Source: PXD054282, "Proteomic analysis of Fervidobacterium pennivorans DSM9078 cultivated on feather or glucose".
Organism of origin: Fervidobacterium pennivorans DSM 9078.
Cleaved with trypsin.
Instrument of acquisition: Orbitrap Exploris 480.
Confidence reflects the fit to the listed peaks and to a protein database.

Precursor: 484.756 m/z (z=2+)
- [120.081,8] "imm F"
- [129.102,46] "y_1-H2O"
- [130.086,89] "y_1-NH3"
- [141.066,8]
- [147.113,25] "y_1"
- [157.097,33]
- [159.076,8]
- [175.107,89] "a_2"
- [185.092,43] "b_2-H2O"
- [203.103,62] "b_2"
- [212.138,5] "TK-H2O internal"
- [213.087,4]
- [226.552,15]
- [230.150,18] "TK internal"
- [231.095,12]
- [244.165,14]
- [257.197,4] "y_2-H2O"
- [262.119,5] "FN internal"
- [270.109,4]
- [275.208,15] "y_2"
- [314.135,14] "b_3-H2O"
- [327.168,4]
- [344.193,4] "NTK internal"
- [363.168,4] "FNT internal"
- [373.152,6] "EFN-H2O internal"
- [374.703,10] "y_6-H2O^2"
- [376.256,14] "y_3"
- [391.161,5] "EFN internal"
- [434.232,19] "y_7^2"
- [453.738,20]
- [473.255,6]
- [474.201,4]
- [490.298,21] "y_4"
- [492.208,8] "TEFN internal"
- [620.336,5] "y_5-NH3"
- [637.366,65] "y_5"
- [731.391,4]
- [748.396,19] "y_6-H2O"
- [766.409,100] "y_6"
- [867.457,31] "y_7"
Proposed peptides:
1. TTEFNTKK [almost certain]
Molecular formula: C42H69N11O15
Calculated monoisotopic mass: 967.4975 Da
Bond coverage: 7 of 7
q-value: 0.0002
Source protein: Flagellin (Ferpe_1849, H9UEF6)
Precursor neutral mass: 967.497 Da
Order taken from the database: none